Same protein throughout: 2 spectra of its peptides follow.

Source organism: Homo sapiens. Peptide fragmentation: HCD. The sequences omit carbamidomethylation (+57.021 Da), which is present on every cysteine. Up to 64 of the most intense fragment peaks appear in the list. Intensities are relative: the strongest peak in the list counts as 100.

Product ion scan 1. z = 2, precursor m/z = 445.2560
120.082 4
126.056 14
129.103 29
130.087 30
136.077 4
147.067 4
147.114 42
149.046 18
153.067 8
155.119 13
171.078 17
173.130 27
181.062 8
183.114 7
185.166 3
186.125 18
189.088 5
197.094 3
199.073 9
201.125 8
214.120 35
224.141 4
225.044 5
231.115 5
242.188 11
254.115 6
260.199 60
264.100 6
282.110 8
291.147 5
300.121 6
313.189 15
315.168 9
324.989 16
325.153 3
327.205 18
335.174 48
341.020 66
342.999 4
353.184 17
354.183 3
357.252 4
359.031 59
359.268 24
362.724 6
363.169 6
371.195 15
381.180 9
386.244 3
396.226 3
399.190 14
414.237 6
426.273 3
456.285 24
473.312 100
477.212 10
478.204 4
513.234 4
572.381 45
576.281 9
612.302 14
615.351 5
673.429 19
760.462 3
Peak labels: y1 (147.114); y2 (260.199); y3 (359.268); y4 (473.312); y5 (572.381); y6 (673.429); y7 (760.462); y1-H2O (129.103); y1-NH3 (130.087); y2-H2O (242.188); y4-NH3 (456.285); b2-H2O (199.073); b3-H2O (300.121); b4-H2O (399.190); b5-H2O (513.234); b6-H2O (612.302); a2 (189.088); int. VNV (313.189); int. TVN (315.168); int. NVL (327.205); int. TVNV (414.237); int. VNVL (426.273)
Proposed peptide: ESTVNVLK
How sure: very high
Other candidates: none found

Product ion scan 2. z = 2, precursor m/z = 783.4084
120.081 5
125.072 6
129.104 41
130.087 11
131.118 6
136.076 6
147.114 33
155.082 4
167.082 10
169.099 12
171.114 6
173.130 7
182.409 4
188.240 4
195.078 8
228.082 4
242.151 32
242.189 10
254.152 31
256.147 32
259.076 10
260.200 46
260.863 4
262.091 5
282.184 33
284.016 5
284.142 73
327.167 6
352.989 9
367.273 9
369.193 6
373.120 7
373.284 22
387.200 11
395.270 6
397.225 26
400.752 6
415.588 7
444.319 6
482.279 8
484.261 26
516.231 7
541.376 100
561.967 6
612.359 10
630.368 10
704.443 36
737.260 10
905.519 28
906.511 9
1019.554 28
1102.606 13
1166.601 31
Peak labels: y1 (147.114); y2 (260.200); y3 (373.284); y4 (444.319); y5 (541.376); y6 (704.443); y8 (905.519); y9 (1019.554); y10 (1166.601); y1-H2O (129.104); y1-NH3 (130.087); y2-H2O (242.189); y10-CH4SO (1102.606); b3-H2O (254.152); int. PA (169.099); int. LQ (242.151); int. PAL (282.184); int. PALL (395.270); immonium Y (136.076)
Proposed peptide: ASLQM(+15.99)NSNYPALLK
How sure: very high
Other candidates: none found

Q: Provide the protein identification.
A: Voltage-dependent calcium channel gamma-5 subunit (CACNG5, Q9UF02).

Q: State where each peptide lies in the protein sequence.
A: ESTVNVLK (88-95), ASLQMNSNYPALLK (250-263).

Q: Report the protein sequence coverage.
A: Sequence coverage is 8% (22 of 275 residues).